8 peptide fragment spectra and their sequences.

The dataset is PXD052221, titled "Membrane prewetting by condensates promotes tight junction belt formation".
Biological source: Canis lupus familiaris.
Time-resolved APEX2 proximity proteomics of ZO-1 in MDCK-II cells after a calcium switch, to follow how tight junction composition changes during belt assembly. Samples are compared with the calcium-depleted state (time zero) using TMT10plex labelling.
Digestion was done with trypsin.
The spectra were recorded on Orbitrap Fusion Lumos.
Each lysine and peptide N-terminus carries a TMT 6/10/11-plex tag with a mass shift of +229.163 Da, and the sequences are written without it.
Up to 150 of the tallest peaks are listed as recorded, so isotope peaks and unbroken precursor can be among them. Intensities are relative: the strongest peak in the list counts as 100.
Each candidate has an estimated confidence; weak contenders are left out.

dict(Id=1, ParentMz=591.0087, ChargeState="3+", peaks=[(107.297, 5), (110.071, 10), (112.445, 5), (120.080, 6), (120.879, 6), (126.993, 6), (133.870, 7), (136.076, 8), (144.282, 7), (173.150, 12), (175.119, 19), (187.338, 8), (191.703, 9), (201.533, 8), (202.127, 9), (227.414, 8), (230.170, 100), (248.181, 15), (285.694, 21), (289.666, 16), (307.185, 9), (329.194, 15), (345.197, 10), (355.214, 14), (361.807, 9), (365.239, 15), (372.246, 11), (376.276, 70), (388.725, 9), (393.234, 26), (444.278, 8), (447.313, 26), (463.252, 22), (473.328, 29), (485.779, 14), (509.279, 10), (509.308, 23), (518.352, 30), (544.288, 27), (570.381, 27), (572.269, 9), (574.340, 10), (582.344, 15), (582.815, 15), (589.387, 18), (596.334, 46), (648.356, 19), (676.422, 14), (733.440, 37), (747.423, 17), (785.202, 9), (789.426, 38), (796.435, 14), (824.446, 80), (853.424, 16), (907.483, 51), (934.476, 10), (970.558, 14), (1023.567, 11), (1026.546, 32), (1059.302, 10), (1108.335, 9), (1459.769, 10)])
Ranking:
* AAHSIDTLGSAAAK (99%)
Modified residues: only the fixed ones
Elemental formula: C71[13C]8H133N19[15N]2O24
Monoisotopic mass: 1770.0041 Da
Precursor mass error: +0.1 ppm
Explained intensity: 49%
Cleavages seen: 12 of 13
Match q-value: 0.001
Organism: Canis lupus
Residues whose order the peaks leave open: A1-A2
Ions assigned:
110.071 → H immonium
230.170 → intact tag
289.666 → b(4)-H2O++
355.214 → b(5)++
372.246 → b(2)
376.276 → y(1)
447.313 → y(2)
463.252 → b(7)++
509.308 → b(3)
518.352 → y(3)
582.815 → b(10)-H2O++
589.387 → y(4)
596.334 → b(4)
676.422 → y(5)
733.440 → y(6)
824.446 → b(6)
907.483 → b(7)-H2O

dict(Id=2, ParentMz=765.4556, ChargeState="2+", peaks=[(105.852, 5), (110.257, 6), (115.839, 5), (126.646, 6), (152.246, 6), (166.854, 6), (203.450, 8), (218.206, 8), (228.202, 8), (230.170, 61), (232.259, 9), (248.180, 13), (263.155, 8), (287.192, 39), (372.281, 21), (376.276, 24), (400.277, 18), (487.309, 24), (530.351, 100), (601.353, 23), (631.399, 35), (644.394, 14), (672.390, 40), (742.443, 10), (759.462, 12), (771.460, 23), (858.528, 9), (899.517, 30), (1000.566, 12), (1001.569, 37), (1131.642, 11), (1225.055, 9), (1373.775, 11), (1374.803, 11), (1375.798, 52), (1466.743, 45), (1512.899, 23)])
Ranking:
* GISGGAVQTPGK (99%)
Modified residues: only the fixed ones
Elemental formula: C61[13C]8H118N16[15N]2O20
Monoisotopic mass: 1528.8979 Da
Precursor mass error: -0.8 ppm
Explained intensity: 62%
Cleavages seen: 9 of 11
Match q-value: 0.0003
Organism: Canis lupus
Residues whose order the peaks leave open: P10-G11
Ions assigned:
230.170 → intact tag
287.192 → b(1)
372.281 → a(2)
376.276 → y(1)
400.277 → b(2)
487.309 → b(3)
530.351 → y(3)
601.353 → b(5)
631.399 → y(4)
644.394 → a(6)
672.390 → b(6)
759.462 → y(5)
771.460 → b(7)
858.528 → y(6)
899.517 → b(8)
1000.566 → b(9)

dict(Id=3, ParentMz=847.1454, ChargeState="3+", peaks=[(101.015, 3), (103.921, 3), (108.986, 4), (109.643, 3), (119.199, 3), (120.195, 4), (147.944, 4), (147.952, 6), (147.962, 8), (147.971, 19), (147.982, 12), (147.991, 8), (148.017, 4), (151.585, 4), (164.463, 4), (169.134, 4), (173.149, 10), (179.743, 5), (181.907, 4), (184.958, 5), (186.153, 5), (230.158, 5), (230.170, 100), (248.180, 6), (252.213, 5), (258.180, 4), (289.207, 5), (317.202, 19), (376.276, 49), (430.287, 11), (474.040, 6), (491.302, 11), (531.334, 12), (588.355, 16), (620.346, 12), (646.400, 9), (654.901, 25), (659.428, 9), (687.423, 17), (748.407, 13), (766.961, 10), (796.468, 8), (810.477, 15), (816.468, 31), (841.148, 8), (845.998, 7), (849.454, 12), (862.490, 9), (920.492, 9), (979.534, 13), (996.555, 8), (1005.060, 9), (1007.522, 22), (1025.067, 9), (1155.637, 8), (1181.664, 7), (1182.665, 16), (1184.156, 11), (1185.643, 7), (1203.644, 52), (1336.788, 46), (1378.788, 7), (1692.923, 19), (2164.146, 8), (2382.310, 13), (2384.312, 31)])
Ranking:
* SLTGVEYKPVSATGAEDK (99%)
Modified residues: only the fixed ones
Elemental formula: C104[13C]12H190N23[15N]3O36
Monoisotopic mass: 2538.4150 Da
Precursor mass error: -0.2 ppm
Explained intensity: 63%
Cleavages seen: 15 of 17
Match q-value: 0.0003
Organism: Canis lupus
Residues whose order the peaks leave open: P9-V10, G14-A15
Ions assigned:
230.170 → intact tag
289.207 → a(1)
317.202 → b(1)
376.276 → y(1)
430.287 → b(2)
491.302 → y(2)
531.334 → b(3)
588.355 → b(4)
620.346 → y(3)
659.428 → a(5)
687.423 → b(5)
748.407 → y(5)
766.961 → b(10)++
810.477 → b(11)++
816.468 → b(6)
841.148 → precursor-H2O+++
849.454 → y(6)
862.490 → y(12)++
920.492 → y(7)
979.534 → b(7)
1005.060 → y(15)++
1007.522 → y(8)
1025.067 → b(16)++
1185.643 → y(10)-H2O
1203.644 → y(10)
1336.788 → b(8)
2164.146 → b(17)

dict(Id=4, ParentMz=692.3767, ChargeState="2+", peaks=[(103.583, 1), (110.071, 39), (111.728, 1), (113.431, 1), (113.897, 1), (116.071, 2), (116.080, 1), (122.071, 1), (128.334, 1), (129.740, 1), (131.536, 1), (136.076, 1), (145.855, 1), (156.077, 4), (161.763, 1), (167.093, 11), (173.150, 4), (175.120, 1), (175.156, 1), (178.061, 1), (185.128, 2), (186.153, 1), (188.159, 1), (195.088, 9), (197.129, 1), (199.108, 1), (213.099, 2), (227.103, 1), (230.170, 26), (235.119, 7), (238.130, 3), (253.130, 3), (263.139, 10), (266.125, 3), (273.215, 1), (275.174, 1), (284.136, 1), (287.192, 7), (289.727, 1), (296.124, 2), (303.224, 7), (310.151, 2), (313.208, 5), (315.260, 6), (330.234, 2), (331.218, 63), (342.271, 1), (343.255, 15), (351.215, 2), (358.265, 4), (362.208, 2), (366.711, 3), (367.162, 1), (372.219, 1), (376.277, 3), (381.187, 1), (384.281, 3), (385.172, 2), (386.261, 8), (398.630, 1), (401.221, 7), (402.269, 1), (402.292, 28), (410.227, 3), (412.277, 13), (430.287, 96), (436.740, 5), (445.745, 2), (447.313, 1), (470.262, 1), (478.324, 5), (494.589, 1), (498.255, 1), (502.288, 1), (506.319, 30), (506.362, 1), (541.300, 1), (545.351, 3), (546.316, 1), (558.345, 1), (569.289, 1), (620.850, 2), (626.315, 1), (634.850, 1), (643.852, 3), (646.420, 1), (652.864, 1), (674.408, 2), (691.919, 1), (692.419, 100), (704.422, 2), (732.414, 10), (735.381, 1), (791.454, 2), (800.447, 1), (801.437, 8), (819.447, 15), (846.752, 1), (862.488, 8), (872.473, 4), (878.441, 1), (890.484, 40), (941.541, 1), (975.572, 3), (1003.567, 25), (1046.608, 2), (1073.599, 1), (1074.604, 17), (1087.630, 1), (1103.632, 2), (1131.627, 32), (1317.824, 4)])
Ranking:
* LYPESALAGHP (99%)
Modified residues: only the fixed ones
Elemental formula: C61[13C]4H99N14[15N]O18
Monoisotopic mass: 1382.7397 Da
Precursor mass error: -0.6 ppm
Explained intensity: 40%
Cleavages seen: 9 of 10
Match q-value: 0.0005
Residues whose order the peaks leave open: P3-E4
Ions assigned:
110.071 → H immonium
116.071 → y(1)
136.076 → Y immonium
230.170 → intact tag
235.119 → y(2)-H2O
253.130 → y(2)
266.125 → internal-AGH
310.151 → y(3)
315.260 → a(1)
343.255 → b(1)
381.187 → y(4)
385.172 → internal-PESA
478.324 → a(2)
498.255 → internal-PESAL
506.319 → b(2)
634.850 → b(10)++
704.422 → a(4)
732.414 → b(4)
791.454 → a(5)
801.437 → b(5)-H2O
819.447 → b(5)
862.488 → a(6)
872.473 → b(6)-H2O
878.441 → y(9)
890.484 → b(6)
975.572 → a(7)
1003.567 → b(7)
1046.608 → a(8)
1074.604 → b(8)
1103.632 → a(9)
1131.627 → b(9)

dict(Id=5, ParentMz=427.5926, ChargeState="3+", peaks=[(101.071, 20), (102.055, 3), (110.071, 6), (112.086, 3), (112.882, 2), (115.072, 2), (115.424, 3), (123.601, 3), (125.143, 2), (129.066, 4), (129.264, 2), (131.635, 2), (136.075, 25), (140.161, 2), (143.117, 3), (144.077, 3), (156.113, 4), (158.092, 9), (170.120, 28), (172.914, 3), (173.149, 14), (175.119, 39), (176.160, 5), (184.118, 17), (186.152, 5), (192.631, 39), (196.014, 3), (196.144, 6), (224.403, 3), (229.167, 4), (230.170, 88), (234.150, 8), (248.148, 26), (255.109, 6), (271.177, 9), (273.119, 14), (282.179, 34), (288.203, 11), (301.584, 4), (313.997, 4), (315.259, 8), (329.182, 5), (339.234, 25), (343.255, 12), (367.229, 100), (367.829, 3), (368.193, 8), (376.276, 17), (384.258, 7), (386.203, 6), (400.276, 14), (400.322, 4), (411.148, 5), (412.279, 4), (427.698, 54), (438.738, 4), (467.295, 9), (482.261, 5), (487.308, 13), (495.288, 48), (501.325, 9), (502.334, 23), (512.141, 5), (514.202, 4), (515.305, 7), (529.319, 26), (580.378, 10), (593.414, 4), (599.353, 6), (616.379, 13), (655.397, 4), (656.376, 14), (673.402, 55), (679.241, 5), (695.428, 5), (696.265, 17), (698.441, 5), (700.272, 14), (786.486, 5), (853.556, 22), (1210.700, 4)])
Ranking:
* HQIGNTLIR (99%)
Modified residues: only the fixed ones
Elemental formula: C53[13C]4H98N17[15N]O15
Monoisotopic mass: 1279.7564 Da
Precursor mass error: -0.3 ppm
Explained intensity: 57%
Cleavages seen: 7 of 8
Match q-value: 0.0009
Organism: Canis lupus
Residues whose order the peaks leave open: T6-L7
Ions assigned:
101.071 → Q immonium
110.071 → H immonium
112.086 → R-NH3 immonium
158.092 → y(1)-NH3
175.119 → y(1)
184.118 → b(1)++
192.631 → y(3)-NH3++
230.170 → intact tag
248.148 → b(2)++
255.109 → internal-GNT-H2O
271.177 → y(2)-NH3
273.119 → internal-GNT
288.203 → y(2)
329.182 → internal-NTL
339.234 → a(1)
367.229 → b(1)
384.258 → y(3)-NH3
386.203 → internal-IGNT
467.295 → a(2)
495.288 → b(2)
502.334 → y(4)
580.378 → a(3)
599.353 → y(5)-NH3
616.379 → y(5)
655.397 → y(6)-H2O
656.376 → y(6)-NH3
673.402 → y(6)
786.486 → y(7)

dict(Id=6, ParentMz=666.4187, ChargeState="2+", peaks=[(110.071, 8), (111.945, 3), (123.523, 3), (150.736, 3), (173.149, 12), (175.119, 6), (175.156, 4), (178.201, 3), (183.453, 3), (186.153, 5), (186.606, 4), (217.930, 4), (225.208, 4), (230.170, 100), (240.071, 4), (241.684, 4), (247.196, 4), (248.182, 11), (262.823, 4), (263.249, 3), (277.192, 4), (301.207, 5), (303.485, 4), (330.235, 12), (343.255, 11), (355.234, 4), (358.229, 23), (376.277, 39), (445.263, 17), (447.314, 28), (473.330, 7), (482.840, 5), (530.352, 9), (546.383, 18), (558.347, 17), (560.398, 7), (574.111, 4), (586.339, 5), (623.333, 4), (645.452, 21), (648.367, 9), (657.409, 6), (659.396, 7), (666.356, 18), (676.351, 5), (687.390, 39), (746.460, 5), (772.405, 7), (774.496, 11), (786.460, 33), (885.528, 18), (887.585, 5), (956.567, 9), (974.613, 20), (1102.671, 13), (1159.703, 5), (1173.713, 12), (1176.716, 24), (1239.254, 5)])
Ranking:
* QSLEVVAK (99%)
Modified residues: only the fixed ones
Elemental formula: C54[13C]8H108N12[15N]2O17
Monoisotopic mass: 1330.8226 Da
Precursor mass error: +0.2 ppm
Explained intensity: 62%
Cleavages seen: 7 of 7
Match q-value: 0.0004
Organism: Canis lupus
Residues whose order the peaks leave open: none
Ions assigned:
230.170 → intact tag
330.235 → a(1)
358.229 → b(1)
376.277 → y(1)
445.263 → b(2)
447.314 → y(2)
530.352 → a(3)
546.383 → y(3)
558.347 → b(3)
645.452 → y(4)
659.396 → a(4)
687.390 → b(4)
774.496 → y(5)
786.460 → b(5)
885.528 → b(6)
887.585 → y(6)
956.567 → b(7)
974.613 → y(7)

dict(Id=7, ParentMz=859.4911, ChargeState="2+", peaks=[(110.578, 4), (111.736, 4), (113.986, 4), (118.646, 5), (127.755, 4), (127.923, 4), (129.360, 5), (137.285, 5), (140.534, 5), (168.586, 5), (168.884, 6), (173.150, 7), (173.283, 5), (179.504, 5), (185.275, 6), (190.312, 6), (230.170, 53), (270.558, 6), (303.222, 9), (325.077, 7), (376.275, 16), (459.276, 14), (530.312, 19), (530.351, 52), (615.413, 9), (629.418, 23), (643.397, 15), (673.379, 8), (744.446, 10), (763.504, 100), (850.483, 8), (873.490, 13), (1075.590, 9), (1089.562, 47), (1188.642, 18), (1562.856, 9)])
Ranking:
* TQALTETDVPGK (99%)
Modified residues: only the fixed ones
Elemental formula: C69[13C]8H130N16[15N]2O25
Monoisotopic mass: 1716.9664 Da
Precursor mass error: +0.7 ppm
Explained intensity: 58%
Cleavages seen: 8 of 11
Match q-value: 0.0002
Organism: Canis lupus
Residues whose order the peaks leave open: T1-Q2, T7-D8, P10-G11
Ions assigned:
230.170 → intact tag
303.222 → a(1)
376.275 → y(1)
459.276 → b(2)
530.312 → b(3)
530.351 → y(3)
629.418 → y(4)
643.397 → b(4)
744.446 → b(5)
850.483 → precursor-H2O++
873.490 → b(6)
1075.590 → y(8)
1089.562 → b(8)
1188.642 → b(9)

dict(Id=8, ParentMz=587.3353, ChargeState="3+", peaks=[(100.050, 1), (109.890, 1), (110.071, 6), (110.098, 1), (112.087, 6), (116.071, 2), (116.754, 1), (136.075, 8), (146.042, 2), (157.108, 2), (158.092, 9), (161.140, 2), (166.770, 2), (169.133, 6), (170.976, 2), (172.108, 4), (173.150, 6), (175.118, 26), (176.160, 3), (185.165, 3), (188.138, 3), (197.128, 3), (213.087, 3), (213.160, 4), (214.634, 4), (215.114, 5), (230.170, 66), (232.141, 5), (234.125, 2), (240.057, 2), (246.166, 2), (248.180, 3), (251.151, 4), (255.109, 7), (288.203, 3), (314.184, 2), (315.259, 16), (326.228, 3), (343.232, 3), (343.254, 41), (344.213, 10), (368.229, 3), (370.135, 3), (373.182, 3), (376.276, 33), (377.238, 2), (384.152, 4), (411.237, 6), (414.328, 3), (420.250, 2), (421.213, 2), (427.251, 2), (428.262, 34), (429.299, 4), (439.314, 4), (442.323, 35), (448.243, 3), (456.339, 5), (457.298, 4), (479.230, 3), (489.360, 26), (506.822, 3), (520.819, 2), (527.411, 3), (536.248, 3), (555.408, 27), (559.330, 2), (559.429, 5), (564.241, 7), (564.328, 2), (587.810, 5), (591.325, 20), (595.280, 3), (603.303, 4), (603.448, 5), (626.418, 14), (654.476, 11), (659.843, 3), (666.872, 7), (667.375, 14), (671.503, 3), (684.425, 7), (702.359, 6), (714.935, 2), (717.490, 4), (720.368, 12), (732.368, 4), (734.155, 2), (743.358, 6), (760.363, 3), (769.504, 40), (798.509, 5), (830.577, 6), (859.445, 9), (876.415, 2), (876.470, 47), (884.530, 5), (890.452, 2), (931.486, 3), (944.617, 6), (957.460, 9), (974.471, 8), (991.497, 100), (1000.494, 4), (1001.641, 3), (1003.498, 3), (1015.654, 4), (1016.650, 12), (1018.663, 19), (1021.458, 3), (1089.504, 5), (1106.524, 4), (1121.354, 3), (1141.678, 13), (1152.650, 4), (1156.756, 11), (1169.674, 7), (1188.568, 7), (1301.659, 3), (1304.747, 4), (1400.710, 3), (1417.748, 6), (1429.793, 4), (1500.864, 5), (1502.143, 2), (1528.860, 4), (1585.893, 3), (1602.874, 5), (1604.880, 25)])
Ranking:
* IVLVDDREYPVGR (99%)
Modified residues: only the fixed ones
Elemental formula: C76[13C]4H131N20[15N]O23
Monoisotopic mass: 1758.9831 Da
Precursor mass error: +0.5 ppm
Explained intensity: 63%
Cleavages seen: 12 of 12
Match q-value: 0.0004
Organism: Canis lupus
Residues whose order the peaks leave open: none
Ions assigned:
112.087 → R-NH3 immonium
136.075 → Y immonium
157.108 → y(1)-H2O
158.092 → y(1)-NH3
169.133 → internal-PV-CO
175.118 → y(1)
185.165 → internal-VL-CO
197.128 → internal-PV
213.160 → internal-VL
214.634 → y(4)++
215.114 → y(2)-NH3
230.170 → intact tag
232.141 → y(2)
314.184 → y(3)-NH3
315.259 → a(1)
343.254 → b(1)
411.237 → y(4)-NH3
414.328 → a(2)
428.262 → y(4)
442.323 → b(2)
520.819 → b(7)++
527.411 → a(3)
555.408 → b(3)
564.241 → internal-DREY
591.325 → y(5)
603.303 → y(10)++
654.476 → b(4)
659.843 → y(11)++
666.872 → b(9)++
702.359 → y(6)-H2O
720.368 → y(6)
769.504 → b(5)
859.445 → y(7)-NH3
876.470 → y(7)
884.530 → b(6)
974.471 → y(8)-NH3
991.497 → y(8)
1089.504 → y(9)-NH3
1106.524 → y(9)
1141.678 → a(8)
1152.650 → b(8)-NH3
1169.674 → b(8)
1188.568 → y(10)-NH3
1301.659 → y(11)-NH3
1400.710 → y(12)-NH3
1417.748 → y(12)
1429.793 → b(10)
1500.864 → a(11)
1528.860 → b(11)
1585.893 → b(12)